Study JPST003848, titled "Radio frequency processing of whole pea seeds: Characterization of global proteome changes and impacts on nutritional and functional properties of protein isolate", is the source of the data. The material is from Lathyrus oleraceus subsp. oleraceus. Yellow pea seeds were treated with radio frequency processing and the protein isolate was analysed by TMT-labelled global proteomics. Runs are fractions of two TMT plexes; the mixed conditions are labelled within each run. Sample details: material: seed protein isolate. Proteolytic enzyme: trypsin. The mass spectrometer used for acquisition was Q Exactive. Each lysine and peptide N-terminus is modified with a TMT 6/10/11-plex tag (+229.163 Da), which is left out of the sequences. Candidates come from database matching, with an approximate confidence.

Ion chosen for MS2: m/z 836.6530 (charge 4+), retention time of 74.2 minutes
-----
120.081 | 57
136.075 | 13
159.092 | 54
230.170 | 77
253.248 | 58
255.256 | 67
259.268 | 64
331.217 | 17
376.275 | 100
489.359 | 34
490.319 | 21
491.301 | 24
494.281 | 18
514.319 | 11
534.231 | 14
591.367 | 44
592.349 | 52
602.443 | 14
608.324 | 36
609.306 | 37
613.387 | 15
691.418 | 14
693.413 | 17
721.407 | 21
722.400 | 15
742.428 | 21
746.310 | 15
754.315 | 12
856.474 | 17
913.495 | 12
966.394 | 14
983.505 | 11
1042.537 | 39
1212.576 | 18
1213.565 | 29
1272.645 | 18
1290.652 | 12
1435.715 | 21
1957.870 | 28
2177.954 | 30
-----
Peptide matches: {"TYNIFDNDPDFRDDYGWTSTVTN[Deamidated]K": "fairly high, 90%"}
Theoretical neutral mass: 3342.5723 Da
Mass error: +3.2 ppm
Matched intensity: 52%
Taxon: Pisum sativum
Peak assignments:
* 120.081 = Imm-F
* 136.075 = Imm-Y
* 159.092 = Imm-W
* 230.170 = tag ion
* 331.217 = b1
* 376.275 = y1
* 491.301 = y2
* 494.281 = b2
* 534.231 = internal DFRD
* 592.349 = y3
* 608.324 = b3
* 691.418 = y4
* 693.413 = a4
* 721.407 = b4
* 746.310 = internal PDFRDD
* 983.505 = b6
* 1212.576 = b8
* 1957.870 = b14
* 2177.954 = b16